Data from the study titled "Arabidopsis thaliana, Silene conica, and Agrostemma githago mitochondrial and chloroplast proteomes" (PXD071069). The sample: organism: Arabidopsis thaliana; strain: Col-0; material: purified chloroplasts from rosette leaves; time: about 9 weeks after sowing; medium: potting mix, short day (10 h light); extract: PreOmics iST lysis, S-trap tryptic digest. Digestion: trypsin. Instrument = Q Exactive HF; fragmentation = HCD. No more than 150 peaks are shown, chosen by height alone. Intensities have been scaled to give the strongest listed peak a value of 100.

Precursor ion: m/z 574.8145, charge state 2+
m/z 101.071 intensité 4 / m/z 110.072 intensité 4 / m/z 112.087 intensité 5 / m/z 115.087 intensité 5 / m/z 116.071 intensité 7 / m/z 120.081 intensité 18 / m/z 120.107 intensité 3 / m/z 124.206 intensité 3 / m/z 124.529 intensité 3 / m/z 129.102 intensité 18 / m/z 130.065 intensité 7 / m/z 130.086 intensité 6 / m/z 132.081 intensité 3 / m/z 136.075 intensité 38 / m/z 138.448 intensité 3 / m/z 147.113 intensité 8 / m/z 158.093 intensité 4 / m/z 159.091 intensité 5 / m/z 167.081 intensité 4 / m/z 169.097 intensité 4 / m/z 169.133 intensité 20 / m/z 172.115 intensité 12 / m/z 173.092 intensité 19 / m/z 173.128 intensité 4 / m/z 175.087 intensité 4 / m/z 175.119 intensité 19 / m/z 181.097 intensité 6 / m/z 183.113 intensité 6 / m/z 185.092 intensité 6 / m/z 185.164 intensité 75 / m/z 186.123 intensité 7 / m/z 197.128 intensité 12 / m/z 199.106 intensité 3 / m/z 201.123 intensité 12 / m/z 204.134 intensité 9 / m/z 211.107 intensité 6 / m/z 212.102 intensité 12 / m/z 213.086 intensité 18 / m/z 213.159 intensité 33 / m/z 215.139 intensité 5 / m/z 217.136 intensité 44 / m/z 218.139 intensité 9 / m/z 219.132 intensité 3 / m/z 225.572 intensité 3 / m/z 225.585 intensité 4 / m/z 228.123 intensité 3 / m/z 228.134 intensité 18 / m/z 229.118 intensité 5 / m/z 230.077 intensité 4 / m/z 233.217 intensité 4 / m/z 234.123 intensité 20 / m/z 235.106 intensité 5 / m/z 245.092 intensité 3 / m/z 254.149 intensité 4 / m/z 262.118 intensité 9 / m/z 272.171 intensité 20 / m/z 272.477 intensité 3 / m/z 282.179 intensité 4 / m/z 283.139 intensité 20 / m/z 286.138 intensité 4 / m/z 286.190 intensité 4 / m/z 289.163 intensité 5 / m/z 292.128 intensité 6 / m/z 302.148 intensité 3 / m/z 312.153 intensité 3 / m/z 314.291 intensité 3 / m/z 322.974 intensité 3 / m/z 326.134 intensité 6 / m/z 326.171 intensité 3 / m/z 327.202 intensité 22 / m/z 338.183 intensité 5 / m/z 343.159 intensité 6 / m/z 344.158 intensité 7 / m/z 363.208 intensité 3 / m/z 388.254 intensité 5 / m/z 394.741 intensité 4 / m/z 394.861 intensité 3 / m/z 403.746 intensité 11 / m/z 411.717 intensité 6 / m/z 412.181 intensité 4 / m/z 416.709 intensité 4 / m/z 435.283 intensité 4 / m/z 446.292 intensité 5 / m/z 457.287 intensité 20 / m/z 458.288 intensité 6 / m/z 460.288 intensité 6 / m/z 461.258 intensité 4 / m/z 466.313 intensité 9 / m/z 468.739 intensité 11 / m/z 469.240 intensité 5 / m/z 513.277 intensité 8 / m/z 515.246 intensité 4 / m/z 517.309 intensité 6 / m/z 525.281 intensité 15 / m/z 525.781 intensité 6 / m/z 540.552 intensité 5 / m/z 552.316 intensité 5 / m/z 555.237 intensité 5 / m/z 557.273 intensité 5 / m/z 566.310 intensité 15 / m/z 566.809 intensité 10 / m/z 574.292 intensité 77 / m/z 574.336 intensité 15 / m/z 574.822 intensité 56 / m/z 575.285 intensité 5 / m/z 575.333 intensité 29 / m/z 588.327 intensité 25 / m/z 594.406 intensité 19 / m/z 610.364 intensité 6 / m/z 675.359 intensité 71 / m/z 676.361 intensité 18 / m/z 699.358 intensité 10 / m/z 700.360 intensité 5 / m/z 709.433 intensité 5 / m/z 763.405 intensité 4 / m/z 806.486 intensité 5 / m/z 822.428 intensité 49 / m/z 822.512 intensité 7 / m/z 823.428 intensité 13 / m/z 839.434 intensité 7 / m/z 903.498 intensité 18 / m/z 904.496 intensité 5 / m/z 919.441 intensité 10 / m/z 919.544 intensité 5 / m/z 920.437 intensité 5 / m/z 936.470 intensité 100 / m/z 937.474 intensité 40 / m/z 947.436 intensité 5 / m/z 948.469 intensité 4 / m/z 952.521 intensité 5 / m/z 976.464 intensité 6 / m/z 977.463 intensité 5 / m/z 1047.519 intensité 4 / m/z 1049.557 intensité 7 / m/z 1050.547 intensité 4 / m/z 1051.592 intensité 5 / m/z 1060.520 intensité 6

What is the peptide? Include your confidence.
VLNFSMGKPR - 99%

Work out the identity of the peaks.
936.470 → y8
185.164 → a2
675.359 → y6
822.428 → y7
937.474 → y8 isotope
213.159 → b2
588.327 → y5
327.202 → b3
234.123 → int. NF-CO
272.171 → y2
457.287 → y4
175.119 → y1
676.361 → y6 isotope
120.081 → imm F
228.134 → int. LN
525.281 → y9++
823.428 → y7 isotope
468.739 → y8++
919.441 → y8-NH3
262.118 → int. NF
1049.557 → y9
186.123 → int. GK
411.717 → y7++
525.781 → y9++ isotope
458.288 → y4 isotope
235.106 → int. FS
112.087 → imm R-NH3
920.437 → y8-NH3 isotope
469.240 → y8++ isotope
338.183 → y6++
158.093 → y1-NH3

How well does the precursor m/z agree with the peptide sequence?
Since the calculated m/z is 574.8159, the error works out to -2.4 ppm.

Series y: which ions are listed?
y1, y2, y4, y5, y6, y7, y8 and y9.